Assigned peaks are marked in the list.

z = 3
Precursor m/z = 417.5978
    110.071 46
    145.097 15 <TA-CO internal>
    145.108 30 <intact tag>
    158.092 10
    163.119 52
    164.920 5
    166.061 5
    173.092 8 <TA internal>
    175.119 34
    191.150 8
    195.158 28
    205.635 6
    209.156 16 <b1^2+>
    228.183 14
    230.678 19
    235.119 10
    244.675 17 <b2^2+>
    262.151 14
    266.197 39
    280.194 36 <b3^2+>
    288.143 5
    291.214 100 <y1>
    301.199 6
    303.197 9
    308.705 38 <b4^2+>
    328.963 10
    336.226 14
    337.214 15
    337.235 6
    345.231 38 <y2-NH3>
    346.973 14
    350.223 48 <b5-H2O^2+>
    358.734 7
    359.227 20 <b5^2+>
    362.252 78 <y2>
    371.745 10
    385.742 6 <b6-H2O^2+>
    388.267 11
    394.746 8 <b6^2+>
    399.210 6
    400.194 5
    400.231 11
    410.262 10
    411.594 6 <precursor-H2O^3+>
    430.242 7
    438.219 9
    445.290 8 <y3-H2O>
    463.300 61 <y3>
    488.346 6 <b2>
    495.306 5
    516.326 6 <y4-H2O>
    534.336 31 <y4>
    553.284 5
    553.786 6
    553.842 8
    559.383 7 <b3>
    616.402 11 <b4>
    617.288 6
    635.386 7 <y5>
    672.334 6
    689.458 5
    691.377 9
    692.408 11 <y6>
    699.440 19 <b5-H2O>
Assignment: [+144.1021]-K[+144.1021]AAGTATAK[+144.1021]
Match probability: 99%
Also possible: -
Modifications: an iTRAQ 4-plex tag on the N-terminus, an iTRAQ 4-plex tag on K1 and an iTRAQ 4-plex tag on K9
Elemental formula: C46[13C]9H99N14[15N]3O15
Monoisotopic mass: 1249.7720 Da
Share of listed intensity explained: 56%
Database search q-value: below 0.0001
Taxon: Mus musculus
Neutral mass: 1249.772 Da

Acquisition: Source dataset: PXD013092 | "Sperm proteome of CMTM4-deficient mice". This sample is of Mus musculus origin. The sample: material: sperm; itraq mix: Cmtm4 knockout and wild type. The peptides result from digestion with trypsin. The instrument was Q Exactive.